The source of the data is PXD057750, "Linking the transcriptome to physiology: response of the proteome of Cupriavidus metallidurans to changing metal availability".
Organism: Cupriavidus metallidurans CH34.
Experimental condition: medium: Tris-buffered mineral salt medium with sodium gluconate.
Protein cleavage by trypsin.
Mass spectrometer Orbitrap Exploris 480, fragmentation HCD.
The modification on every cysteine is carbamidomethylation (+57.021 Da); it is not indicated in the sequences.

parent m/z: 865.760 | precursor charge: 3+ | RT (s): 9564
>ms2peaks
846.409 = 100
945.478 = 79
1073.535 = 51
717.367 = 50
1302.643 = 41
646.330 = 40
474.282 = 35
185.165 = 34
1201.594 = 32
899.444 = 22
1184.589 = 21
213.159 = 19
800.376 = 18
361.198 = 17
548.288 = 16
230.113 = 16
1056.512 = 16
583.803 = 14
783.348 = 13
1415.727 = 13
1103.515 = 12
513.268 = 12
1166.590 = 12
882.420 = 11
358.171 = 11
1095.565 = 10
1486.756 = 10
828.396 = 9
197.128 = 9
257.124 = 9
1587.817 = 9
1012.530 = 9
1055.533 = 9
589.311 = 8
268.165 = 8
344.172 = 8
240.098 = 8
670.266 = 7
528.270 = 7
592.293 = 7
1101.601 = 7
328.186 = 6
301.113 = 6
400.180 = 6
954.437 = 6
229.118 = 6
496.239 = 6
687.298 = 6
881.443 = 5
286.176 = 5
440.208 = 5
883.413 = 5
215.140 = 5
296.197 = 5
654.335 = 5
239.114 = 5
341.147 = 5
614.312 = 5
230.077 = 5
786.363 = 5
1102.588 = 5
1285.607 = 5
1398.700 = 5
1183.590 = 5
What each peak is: y10 = 1103.515, b9 = 1101.601, y19-NH3++ = 1073.535
Best candidate: ERFDLLVLDLM[Oxidation]MPGEDGLSICR (very low, 30%) or ERFDLLVLDLMM[Oxidation]PGEDGLSICR (very low, 25%)
Observed mass: 2594.258 Da